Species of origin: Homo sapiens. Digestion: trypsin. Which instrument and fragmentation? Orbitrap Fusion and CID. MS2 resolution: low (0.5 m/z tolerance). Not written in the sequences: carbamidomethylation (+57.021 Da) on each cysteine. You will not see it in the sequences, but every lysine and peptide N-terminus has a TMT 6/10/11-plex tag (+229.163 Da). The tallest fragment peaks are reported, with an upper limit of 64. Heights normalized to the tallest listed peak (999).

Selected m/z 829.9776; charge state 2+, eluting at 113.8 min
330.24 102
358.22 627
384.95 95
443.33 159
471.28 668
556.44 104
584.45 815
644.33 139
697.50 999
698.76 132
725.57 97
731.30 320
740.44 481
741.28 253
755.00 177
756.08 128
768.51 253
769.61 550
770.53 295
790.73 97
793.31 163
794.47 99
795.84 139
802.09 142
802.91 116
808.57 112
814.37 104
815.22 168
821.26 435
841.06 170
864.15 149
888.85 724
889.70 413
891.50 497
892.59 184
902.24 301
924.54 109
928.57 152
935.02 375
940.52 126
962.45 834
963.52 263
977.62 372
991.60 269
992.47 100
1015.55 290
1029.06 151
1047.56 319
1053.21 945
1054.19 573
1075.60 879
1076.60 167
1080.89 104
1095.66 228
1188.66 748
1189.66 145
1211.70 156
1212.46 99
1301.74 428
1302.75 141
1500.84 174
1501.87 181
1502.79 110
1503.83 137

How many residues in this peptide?
The peptide is 13 residues long.

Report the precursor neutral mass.
The m/z less the proton mass (1.00728), all multiplied by 2, is 1657.941 Da.

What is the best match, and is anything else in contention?
QILIACSPVSSVR [high]

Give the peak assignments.
330.24 [a1], 358.22 [b1], 443.33 [a2], 471.28 [b2], 556.44 [a3], 584.45 [b3], 644.33 [y6], 697.50 [b4], 731.30 [y7], 768.51 [b5], 821.26 [prec-H2O^2], 891.50 [y8], 892.59 [y8 isotope], 928.57 [b6], 962.45 [y9], 963.52 [y9 isotope], 1015.55 [b7], 1075.60 [y10], 1076.60 [y10 isotope], 1095.66 [b8-NH3], 1188.66 [y11], 1189.66 [y11 isotope], 1211.70 [b9], 1301.74 [y12], 1302.75 [y12 isotope]